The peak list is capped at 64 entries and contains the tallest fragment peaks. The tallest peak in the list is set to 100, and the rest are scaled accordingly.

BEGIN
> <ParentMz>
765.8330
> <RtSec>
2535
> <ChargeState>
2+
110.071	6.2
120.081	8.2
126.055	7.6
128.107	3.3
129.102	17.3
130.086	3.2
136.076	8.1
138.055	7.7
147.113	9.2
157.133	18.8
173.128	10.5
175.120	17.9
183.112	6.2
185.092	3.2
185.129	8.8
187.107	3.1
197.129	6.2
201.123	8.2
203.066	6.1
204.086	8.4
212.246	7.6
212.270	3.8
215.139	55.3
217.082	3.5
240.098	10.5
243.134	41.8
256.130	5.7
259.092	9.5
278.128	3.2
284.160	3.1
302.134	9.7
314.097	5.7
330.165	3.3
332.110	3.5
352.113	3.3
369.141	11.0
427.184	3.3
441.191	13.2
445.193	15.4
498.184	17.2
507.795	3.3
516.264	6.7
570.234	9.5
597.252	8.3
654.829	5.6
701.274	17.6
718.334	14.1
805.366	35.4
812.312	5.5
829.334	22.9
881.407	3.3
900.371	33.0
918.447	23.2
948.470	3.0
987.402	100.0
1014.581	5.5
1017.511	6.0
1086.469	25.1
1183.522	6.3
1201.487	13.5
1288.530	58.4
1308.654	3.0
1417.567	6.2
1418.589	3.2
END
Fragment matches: 175.120 y(1) | 278.128 y(2) | 441.191 y(3) | 570.234 y(4) | 701.274 y(5) | 829.334 y(6) | 900.371 y(7) | 987.402 y(8) | 1086.469 y(9) | 1201.487 y(10) | 1288.530 y(11) | 1417.567 y(12) | 243.134 b(2) | 330.165 b(3) | 445.193 b(4) | 812.312 y(6)-NH3 | 427.184 b(4)-H2O | 215.139 a(2) | 187.107 int. VS | 203.066 int. SD | 217.082 int. ES | 302.134 int. SDV | 314.097 int. ESD-H2O | 332.110 int. ESD | 136.076 imm Y
Putative IDs:
- LESDVSAQMEYCR (confidence 0.99)
Elemental formula: C62H99N17O24S2; Monoisotopic mass: 1529.6490 Da; Error: +1.6 ppm; Share of listed intensity explained: 59%; Bond coverage: 12 of 12; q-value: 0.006; Protein's organism: Homo sapiens; Residues the ladder does not order: none

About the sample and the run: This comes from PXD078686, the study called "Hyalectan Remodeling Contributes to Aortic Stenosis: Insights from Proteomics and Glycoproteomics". The analysed material came from Homo sapiens. Sample conditions: material: aortic valve leaflet; extract: 4 M guanidine hydrochloride extract (core matrisome), deglycosylated. The sample was digested using trypsin. Setup: Q Exactive HF, HCD.